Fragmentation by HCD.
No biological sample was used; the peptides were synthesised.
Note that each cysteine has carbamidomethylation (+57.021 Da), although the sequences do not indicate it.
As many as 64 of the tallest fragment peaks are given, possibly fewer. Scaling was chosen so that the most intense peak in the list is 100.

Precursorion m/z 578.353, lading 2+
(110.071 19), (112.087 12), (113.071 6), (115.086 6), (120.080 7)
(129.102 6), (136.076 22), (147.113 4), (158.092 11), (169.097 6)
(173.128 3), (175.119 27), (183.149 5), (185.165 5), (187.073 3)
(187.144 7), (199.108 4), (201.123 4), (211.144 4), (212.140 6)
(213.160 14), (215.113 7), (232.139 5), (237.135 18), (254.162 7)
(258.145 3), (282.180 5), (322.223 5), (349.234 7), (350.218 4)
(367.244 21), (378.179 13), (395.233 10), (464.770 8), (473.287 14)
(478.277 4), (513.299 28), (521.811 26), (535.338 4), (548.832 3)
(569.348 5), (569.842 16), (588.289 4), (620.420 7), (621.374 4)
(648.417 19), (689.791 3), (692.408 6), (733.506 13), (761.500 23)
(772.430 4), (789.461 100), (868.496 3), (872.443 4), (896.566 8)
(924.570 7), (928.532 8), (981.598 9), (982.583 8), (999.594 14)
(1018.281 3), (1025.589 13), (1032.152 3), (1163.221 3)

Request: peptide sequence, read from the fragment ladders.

Precursor (2+) at m/z 578.353: neutral mass 1154.691 Da.

For the y series, read from the C-terminus and start from water plus a proton (19.018):
y1 175.119: +156.101 = R
y2 232.139: +57.020 = G
y? 621.374: +389.235 = a gap of unknown composition
y? 692.408: +71.034 = A
y? 789.461: +97.053 = P
From the end of the y ladder to the whole peptide (MH+): 366.24 = a gap of unknown composition

The b series goes from the N-terminus, and its starting value is a proton (1.007):
b2 211.144: +210.137 = a gap that may be L/I + P (this step gives no order)
b3 367.244: +156.100 = R
b5 535.338: +168.094 = a gap that may be A + P (this step gives no order)
b6 648.417: +113.079 = L/I
b7 761.500: +113.083 = L/I
b8 924.570: +163.070 = Y
b9 981.598: +57.028 = G
From the last b ion up to MH+ less water: 156.09 = R

Result: <210.137>RPALLYGR, incomplete where a mass is shown. L is written for L/I.

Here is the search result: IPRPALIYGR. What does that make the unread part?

- IP: calculated 210.137, observed 210.137
Its calculated mass is 1154.692 Da, and the precursor gives 1154.691.

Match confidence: almost certain
Ion assignments:
112.087 → immonium R-NH3
136.076 → immonium Y
158.092 → y1-NH3
169.097 → int. PA
175.119 → y1
183.149 → a2
211.144 → b2
215.113 → y2-NH3
232.139 → y2
254.162 → int. PR
282.180 → int. PAL
349.234 → b3-H2O
350.218 → b3-NH3
367.244 → b3
378.179 → y3-NH3
395.233 → y7²⁺
464.770 → y8-NH3²⁺
473.287 → y8²⁺
513.299 → y9-NH3²⁺
521.811 → y9²⁺
535.338 → b5
569.348 → prec-H2O²⁺
569.842 → prec-NH3²⁺
620.420 → a6
621.374 → y5
648.417 → b6
692.408 → y6
733.506 → a7
761.500 → b7
772.430 → y7-NH3
789.461 → y7
896.566 → a8
924.570 → b8
928.532 → y8-NH3
981.598 → b9
1025.589 → y9-NH3